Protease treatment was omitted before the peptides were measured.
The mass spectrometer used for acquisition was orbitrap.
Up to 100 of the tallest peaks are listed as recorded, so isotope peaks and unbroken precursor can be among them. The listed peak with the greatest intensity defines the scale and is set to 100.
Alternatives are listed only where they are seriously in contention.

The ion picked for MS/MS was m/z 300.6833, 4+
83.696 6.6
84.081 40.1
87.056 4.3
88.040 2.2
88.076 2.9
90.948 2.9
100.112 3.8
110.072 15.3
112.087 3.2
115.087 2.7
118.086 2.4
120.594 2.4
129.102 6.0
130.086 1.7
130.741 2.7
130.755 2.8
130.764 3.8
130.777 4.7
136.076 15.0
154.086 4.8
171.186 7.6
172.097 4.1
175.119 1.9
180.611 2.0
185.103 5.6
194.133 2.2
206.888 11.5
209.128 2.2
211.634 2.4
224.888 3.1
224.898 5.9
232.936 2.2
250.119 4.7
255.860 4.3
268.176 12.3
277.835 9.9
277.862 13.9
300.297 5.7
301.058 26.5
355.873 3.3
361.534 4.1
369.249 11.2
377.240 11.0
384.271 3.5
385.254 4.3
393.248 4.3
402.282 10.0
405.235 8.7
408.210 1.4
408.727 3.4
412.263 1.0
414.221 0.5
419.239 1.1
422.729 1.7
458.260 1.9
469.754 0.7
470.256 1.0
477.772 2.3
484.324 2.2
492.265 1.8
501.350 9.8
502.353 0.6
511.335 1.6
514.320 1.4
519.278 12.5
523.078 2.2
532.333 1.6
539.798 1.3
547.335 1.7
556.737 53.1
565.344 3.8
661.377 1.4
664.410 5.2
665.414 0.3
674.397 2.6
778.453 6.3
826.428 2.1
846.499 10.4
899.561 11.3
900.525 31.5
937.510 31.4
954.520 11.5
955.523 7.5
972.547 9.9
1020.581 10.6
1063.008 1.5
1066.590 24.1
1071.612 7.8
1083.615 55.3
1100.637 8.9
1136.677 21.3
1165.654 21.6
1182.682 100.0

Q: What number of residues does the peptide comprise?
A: Residues: 9.

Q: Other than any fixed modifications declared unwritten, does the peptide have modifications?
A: No.

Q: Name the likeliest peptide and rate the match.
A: KRHNYVRKV
Estimated probability: 99%

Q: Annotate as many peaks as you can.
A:
- imm. K-NH3, 84.08
- imm. N, 87.06
- imm. H, 110.07
- imm. R-NH3, 112.09
- y1+, 118.09
- imm. Y, 136.08
- b3++, 211.63
- b2-NH3+, 268.18
- y3-H2O+, 384.27
- y3-NH3+, 385.25
- y3+, 402.28
- b3-NH3+, 405.24
- int(RHN), 408.21
- int(YVR), 419.24
- y7++, 458.26
- b7++, 477.77
- y4-NH3+, 484.32
- y4+, 501.35
- y4+ iso1, 502.35
- b4-NH3+, 519.28
- int(YVRK), 547.34
- y5+, 664.41
- y5+ iso1, 665.41
- y6+, 778.45
- b7-NH3+, 937.51
- y8+, 1071.61